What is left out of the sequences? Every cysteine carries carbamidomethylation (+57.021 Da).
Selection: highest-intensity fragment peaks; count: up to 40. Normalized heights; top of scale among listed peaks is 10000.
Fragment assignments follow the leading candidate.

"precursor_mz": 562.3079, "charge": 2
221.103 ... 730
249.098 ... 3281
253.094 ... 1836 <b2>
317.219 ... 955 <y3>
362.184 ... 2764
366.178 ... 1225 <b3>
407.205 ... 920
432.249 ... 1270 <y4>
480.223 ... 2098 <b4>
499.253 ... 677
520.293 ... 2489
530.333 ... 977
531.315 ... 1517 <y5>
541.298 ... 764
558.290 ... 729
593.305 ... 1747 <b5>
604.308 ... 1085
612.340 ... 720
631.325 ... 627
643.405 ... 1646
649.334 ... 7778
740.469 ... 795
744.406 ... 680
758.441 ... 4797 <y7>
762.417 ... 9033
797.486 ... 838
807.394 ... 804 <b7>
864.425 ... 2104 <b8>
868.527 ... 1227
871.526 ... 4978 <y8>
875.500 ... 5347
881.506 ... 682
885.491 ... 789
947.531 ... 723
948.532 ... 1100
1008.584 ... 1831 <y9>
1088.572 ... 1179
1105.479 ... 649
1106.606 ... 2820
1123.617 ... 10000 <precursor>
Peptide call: DHLNIVDGIK
Posterior probability: 99%
Molecular formula: C49H82N14O16
Theoretical neutral mass: 1122.6033 Da
Precursor mass error: -1.8 ppm
Share of listed intensity explained: 41%
Measured neutral mass: 1122.601 Da
Order taken from the database: I9-K10

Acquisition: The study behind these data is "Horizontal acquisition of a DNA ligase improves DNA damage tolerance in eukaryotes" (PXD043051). The sample was prepared from Adineta vaga. The sample: material: whole animal soluble protein extract. Digestion protease: trypsin. The measurements were made on timsTOF Pro.